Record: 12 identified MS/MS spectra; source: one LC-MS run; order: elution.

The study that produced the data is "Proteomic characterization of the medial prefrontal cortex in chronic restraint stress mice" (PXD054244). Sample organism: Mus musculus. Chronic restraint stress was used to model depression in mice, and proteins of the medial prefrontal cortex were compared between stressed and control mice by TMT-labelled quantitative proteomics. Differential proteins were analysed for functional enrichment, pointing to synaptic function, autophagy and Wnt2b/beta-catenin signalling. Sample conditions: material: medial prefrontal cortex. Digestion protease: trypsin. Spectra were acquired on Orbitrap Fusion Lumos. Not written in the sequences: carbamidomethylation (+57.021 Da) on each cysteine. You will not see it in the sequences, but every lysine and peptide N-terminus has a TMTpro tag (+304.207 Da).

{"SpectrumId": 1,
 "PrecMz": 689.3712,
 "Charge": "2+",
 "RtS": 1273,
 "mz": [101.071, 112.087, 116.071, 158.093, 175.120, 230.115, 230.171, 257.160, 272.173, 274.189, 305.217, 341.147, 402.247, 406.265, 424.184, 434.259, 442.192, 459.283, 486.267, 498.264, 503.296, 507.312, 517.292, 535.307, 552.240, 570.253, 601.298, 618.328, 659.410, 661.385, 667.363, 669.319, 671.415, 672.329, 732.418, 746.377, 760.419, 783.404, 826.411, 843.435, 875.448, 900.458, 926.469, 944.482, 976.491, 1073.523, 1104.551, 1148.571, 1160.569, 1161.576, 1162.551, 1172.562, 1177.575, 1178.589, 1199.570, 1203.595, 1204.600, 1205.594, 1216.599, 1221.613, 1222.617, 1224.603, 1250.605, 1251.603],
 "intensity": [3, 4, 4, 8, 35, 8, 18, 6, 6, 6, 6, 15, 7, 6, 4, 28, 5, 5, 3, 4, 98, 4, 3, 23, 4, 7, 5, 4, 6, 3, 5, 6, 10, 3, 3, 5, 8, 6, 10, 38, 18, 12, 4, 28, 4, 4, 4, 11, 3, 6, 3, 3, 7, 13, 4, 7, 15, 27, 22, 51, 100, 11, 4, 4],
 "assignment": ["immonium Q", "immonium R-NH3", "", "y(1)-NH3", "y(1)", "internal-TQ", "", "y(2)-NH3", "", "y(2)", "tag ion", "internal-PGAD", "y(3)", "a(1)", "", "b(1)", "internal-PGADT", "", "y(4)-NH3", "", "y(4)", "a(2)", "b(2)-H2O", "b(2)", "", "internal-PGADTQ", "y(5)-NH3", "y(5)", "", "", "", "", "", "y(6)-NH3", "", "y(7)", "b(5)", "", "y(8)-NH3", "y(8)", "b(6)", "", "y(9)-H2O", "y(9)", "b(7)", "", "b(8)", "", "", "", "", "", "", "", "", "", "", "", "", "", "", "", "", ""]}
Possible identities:
- ETPGADTQVR - 99%
Calculated mass: 1376.7220 Da | Taxon: Mus musculus

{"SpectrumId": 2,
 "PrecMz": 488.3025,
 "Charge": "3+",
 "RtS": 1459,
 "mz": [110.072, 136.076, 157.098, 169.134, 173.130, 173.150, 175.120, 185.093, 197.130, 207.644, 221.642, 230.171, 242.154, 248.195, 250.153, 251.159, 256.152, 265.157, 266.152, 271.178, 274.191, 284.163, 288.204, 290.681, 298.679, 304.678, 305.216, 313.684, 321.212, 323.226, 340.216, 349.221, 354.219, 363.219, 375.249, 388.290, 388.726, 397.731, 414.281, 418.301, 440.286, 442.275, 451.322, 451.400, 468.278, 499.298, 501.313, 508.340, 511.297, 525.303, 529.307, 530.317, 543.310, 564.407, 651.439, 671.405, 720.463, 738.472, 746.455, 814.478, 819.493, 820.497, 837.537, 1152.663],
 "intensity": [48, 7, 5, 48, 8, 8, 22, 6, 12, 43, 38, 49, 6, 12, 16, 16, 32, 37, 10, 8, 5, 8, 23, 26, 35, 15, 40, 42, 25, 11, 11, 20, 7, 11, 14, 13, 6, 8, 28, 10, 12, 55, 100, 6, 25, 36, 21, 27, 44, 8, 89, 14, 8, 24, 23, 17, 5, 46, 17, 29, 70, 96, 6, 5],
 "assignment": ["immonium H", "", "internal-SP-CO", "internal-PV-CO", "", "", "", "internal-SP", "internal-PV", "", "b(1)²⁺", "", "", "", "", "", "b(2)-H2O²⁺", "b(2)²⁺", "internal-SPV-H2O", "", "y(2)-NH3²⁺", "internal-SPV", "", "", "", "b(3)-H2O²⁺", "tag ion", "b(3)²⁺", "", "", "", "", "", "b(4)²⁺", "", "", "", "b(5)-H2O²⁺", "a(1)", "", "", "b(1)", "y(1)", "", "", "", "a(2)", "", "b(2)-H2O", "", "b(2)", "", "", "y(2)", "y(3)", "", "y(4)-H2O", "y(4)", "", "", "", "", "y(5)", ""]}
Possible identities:
- HSPVSSLK - 99%
Calculated mass: 1461.8801 Da | Taxon: Mus musculus

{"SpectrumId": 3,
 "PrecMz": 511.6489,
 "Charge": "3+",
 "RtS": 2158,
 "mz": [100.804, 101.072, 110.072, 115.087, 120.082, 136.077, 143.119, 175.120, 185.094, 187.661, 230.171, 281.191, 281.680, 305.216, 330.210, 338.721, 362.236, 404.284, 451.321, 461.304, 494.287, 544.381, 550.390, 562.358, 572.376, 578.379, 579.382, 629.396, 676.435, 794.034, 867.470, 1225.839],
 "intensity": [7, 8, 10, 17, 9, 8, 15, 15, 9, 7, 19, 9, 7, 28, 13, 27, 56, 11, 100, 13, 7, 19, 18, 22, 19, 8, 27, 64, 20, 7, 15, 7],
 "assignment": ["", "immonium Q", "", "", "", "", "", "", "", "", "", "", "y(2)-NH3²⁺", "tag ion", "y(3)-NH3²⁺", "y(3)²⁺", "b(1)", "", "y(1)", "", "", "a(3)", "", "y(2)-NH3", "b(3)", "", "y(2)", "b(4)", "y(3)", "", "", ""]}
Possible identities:
- GPLGIDPQK - 99%
Calculated mass: 1531.9219 Da | Taxon: Mus musculus

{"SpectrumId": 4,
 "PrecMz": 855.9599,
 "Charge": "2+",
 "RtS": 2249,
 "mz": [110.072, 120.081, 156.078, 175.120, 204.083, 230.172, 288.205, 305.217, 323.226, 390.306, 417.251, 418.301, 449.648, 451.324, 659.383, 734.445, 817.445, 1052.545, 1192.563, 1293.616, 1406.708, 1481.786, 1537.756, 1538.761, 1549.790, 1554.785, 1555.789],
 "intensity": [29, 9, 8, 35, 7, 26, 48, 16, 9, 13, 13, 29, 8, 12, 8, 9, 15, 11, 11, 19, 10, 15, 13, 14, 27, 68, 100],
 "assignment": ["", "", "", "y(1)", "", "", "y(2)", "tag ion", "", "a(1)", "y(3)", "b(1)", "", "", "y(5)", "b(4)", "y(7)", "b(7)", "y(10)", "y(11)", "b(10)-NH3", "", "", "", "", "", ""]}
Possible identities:
- LTSQCASLEELR - 99%
Calculated mass: 1709.8943 Da | Taxon: Mus musculus

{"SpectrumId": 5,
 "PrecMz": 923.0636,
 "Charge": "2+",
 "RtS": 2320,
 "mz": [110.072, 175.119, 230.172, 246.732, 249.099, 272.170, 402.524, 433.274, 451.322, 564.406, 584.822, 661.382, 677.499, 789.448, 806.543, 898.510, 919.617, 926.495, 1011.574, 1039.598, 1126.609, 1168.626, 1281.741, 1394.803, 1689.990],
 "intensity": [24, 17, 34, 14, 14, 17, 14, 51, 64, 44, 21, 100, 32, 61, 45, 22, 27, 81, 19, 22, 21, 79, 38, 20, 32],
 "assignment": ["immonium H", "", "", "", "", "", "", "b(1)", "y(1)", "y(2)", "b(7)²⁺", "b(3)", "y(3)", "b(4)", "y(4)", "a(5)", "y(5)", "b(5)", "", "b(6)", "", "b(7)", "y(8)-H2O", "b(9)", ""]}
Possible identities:
- QLDQHLEILK - 99%
Calculated mass: 1844.1017 Da | Taxon: Mus musculus

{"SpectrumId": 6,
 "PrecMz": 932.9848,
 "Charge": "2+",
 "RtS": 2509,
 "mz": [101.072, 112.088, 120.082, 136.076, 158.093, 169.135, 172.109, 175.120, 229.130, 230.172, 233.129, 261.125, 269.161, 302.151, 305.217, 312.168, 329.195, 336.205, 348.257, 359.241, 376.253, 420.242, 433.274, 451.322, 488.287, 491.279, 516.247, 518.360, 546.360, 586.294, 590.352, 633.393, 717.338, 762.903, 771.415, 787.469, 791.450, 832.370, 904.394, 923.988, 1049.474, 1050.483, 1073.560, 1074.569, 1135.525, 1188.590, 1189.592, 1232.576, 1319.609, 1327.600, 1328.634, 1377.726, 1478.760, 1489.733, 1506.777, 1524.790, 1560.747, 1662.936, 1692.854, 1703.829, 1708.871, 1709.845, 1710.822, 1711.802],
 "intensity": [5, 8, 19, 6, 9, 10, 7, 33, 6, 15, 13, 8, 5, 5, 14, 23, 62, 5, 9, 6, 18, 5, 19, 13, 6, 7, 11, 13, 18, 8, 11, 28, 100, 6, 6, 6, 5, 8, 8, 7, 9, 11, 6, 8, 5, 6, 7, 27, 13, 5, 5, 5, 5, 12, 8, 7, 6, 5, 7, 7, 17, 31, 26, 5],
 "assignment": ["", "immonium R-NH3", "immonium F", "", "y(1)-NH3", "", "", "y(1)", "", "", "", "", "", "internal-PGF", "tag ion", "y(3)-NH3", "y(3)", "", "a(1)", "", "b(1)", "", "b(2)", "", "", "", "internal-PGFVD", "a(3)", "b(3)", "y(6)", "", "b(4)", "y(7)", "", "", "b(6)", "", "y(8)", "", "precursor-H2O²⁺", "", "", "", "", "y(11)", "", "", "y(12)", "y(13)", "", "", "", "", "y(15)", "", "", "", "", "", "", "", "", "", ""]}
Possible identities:
- AGLSPGFVDMGAEPGR - 99%
Calculated mass: 1863.9474 Da | Taxon: Mus musculus

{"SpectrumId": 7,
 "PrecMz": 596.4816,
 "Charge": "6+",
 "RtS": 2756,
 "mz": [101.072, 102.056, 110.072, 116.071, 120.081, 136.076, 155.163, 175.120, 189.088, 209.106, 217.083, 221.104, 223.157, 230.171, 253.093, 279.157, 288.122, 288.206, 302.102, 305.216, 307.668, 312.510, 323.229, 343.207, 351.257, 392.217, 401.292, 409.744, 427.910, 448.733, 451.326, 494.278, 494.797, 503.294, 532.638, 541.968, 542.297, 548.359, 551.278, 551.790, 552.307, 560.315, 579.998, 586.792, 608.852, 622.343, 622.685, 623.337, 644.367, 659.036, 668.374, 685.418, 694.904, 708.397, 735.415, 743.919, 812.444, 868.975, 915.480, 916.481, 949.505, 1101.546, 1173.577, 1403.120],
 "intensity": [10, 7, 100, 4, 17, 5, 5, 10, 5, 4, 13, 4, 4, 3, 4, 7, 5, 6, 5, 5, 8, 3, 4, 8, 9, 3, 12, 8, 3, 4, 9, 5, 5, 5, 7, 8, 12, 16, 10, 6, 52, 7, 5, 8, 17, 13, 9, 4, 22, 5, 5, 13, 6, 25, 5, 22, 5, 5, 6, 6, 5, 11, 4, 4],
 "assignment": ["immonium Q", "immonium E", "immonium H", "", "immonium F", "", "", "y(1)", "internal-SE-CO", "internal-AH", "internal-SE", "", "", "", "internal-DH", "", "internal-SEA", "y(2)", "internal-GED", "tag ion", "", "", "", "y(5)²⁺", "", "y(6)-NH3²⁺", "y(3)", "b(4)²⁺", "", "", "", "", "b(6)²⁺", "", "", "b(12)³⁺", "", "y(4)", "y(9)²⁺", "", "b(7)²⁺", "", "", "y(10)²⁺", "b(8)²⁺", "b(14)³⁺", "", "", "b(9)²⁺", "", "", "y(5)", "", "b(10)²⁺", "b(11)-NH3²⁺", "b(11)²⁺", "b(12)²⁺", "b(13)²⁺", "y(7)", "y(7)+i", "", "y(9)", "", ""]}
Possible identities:
- RVEELGDLAQAHIQHLSEAAGEDDHFLIR - 99%
Calculated mass: 3572.8296 Da | Taxon: Mus musculus

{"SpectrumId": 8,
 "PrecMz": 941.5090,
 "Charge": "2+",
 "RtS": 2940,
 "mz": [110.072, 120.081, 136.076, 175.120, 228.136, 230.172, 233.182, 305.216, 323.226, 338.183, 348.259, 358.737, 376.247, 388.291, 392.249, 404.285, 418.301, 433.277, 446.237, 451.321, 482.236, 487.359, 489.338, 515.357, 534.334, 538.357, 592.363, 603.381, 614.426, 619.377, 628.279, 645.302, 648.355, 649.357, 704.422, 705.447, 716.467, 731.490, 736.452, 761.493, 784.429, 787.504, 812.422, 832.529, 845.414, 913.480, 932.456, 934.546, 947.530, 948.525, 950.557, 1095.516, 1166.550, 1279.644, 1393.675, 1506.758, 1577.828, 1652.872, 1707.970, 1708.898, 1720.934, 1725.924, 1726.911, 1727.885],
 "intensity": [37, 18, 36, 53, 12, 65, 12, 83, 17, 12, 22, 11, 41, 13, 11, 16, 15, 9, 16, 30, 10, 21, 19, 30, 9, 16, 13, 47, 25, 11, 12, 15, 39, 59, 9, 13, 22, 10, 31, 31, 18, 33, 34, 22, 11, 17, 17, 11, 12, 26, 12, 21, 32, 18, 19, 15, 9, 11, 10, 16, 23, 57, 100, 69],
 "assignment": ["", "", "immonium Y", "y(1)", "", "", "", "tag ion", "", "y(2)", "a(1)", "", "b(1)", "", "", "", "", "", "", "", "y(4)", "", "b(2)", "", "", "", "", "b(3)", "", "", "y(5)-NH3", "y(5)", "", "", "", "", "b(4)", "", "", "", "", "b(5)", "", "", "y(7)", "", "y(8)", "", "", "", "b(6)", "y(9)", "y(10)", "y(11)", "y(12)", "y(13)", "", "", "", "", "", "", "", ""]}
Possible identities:
- ALNLAYSSIYGSYR - 99%
Calculated mass: 1880.9957 Da | Taxon: Mus musculus

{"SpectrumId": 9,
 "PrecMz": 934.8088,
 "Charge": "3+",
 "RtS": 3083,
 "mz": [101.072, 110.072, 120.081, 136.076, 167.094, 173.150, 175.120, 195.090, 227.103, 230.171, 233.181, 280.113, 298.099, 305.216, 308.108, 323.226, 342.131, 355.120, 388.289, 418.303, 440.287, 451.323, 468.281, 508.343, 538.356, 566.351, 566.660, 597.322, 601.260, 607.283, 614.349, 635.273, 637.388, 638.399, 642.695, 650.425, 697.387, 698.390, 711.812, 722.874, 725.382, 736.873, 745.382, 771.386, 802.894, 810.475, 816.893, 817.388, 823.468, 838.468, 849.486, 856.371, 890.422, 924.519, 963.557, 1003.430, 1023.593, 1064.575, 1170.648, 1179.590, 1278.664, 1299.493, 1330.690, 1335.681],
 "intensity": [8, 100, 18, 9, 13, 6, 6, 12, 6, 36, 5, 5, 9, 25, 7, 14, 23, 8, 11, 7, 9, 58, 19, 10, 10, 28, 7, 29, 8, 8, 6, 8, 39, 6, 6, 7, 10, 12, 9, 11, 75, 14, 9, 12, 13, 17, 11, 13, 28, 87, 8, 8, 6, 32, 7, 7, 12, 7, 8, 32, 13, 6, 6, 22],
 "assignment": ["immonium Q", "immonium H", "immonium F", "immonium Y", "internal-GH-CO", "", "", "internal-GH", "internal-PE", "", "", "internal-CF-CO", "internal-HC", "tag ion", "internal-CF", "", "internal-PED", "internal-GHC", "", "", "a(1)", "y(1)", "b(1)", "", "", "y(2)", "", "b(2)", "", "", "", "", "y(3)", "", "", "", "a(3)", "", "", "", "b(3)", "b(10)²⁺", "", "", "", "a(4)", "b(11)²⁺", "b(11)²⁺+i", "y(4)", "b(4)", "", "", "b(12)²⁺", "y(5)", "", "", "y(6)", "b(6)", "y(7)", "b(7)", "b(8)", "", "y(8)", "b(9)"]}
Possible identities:
- YEQLPEDVGHCFVTWADK - 99%
Calculated mass: 2801.3980 Da

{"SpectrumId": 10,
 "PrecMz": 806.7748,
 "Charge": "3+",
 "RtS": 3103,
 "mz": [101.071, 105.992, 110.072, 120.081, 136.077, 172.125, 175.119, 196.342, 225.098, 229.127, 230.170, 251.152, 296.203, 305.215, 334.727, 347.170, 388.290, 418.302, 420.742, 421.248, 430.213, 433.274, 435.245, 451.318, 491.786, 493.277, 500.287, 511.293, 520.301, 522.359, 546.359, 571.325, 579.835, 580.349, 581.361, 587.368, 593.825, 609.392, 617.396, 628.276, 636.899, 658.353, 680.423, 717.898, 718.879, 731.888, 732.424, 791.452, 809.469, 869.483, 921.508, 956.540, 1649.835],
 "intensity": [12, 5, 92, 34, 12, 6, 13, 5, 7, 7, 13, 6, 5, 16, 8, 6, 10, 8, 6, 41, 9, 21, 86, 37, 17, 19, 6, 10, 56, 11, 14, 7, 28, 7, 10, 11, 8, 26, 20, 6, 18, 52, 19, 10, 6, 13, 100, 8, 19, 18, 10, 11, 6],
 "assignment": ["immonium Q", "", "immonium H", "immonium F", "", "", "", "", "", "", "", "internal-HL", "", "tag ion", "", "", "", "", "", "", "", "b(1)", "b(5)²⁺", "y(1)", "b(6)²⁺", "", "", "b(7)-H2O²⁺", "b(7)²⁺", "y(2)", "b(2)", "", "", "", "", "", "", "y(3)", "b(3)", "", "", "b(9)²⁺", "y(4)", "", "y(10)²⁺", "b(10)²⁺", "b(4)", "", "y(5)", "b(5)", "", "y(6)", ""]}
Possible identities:
- QLADHLGFEFFEASAK - 99%
Calculated mass: 2417.2876 Da | Taxon: Mus musculus

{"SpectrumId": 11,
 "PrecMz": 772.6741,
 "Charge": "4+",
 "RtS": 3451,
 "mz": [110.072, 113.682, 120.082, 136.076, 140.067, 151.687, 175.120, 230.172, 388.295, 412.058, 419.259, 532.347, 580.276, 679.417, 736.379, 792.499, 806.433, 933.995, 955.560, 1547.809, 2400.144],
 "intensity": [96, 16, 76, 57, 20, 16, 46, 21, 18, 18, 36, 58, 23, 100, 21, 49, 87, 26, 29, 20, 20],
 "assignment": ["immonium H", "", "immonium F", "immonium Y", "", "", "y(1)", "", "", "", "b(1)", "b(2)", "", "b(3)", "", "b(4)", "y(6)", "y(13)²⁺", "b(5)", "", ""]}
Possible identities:
- NIFIYHEDGKEIVDWFNALR - 90%
Calculated mass: 3086.6475 Da | Taxon: Mus musculus

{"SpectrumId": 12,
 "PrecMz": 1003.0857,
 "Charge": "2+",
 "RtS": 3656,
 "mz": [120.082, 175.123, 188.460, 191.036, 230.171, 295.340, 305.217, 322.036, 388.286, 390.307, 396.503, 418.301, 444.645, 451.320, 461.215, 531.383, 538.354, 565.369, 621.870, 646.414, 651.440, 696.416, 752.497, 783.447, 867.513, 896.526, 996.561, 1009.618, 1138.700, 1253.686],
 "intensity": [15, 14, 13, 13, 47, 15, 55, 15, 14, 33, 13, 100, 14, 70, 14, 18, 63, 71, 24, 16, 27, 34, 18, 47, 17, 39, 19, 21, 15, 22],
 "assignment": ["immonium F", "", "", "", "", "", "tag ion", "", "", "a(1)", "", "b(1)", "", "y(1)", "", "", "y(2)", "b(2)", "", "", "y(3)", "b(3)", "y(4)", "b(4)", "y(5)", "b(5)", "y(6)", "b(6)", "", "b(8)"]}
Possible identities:
- LFMSLLEDTLSK - 99%
Calculated mass: 2004.1462 Da | Taxon: Mus musculus